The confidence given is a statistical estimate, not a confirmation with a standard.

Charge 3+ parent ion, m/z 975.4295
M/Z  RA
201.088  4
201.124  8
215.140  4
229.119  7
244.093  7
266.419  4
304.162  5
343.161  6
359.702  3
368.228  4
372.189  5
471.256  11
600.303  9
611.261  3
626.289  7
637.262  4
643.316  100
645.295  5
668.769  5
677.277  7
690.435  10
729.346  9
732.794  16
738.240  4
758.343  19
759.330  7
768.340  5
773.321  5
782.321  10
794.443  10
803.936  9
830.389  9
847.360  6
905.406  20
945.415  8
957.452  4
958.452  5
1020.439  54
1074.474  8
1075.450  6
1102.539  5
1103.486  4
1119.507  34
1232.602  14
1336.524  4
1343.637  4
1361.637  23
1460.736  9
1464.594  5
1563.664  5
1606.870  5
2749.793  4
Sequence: K[GG]EVEETDEM[Oxidation]DQVELVDFDPNQER - 0.99
Formula: C120H186N32O51S | Precursor mass error: +0.0 ppm | Matched intensity: 77% | Bond coverage: 17 of 22 | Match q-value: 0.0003 | Protein match: DnaJ homolog subfamily A member 1 (DNAJA1, P31689) | Organism: Homo sapiens | Precursor neutral mass: 2923.267 Da
Peak assignments: 201.124 internal EV-CO; 229.119 internal EV; 244.093 internal DQ; 304.162 y2; 343.161 internal DQV; 372.189 b2; 471.256 b3; 600.303 b4; 626.289 y5-NH3; 643.316 y5; 668.769 b10++; 729.346 b5; 732.794 b11++; 758.343 y6; 773.321 b12-H2O++; 782.321 b12++; 830.389 b6; 905.406 y7; 945.415 b7; 1020.439 y8; 1074.474 b8; 1075.450 b17-NH3++; 1119.507 y9; 1232.602 y10; 1336.524 b10; 1343.637 y11-H2O; 1361.637 y11; 1464.594 b11; 1563.664 b12

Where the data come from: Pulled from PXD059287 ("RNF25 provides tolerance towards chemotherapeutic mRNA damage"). Species of origin: Homo sapiens. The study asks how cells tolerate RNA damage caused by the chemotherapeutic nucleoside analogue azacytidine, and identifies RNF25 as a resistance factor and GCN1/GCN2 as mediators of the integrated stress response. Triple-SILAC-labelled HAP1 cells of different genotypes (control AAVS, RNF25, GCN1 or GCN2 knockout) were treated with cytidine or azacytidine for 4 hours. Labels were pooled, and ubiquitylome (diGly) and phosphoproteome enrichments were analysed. Protein cleavage by trypsin. Spectra were acquired by HCD fragmentation; the instrument was Q Exactive Plus.